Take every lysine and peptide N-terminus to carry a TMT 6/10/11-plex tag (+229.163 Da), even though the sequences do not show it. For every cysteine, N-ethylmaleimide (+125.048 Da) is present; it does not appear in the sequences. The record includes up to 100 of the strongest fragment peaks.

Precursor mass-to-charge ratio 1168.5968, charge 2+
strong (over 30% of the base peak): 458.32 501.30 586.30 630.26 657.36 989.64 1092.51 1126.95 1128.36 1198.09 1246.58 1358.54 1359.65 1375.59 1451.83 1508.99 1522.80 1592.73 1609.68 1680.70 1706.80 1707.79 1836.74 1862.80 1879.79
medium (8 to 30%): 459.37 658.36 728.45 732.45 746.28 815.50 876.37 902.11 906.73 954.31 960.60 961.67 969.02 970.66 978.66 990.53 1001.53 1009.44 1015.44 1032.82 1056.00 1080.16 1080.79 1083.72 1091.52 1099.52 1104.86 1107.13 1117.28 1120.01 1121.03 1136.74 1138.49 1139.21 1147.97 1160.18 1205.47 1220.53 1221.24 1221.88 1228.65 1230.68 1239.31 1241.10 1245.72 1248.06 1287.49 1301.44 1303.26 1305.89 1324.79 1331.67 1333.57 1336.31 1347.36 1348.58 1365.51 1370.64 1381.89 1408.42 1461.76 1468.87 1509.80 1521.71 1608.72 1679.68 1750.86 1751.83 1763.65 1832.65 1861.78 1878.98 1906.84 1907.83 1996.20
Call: LDQAASYLQQLMDEAPSAR (prob. 0.99)
Modified residues: only the fixed ones; Chemical formula: C97[13C]4H163N26[15N]O34S; Theoretical neutral mass: 2335.1681 Da; Bond coverage: 12 of 18; Protein: Valine--tRNA ligase, mitochondrial (Vars2, Q3U2A8); Organism: Mus musculus; Neutral mass: 2335.179 Da; Residues the ladder does not order: L1-D2, M12-D13, P16-R19
Marked peaks: y(5) (501.30), y(6) (630.26), y(8) (876.37), y(9) (989.64), y(12) (1358.54), y(13) (1521.71), y(14) (1608.72), y(15) (1679.68), y(16) (1750.86), y(17) (1878.98), b(2) (458.32), b(3) (586.30), b(4) (657.36), b(5) (728.45), b(6) (815.50), b(8) (1091.52), b(13) (1706.80), b(15) (1906.84), y(10)-H2O (1099.52), b(2) iso1 (459.37), b(4) iso1 (658.36), y(9) iso1 (990.53), y(12) iso1 (1359.65), y(16) iso1 (1751.83)

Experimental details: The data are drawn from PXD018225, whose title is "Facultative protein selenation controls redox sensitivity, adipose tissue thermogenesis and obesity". Species of origin: Mus musculus. Protease: trypsin. Instrument and fragmentation method: LTQ Orbitrap Velos, CID. MS2 resolution: low (0.5 m/z tolerance).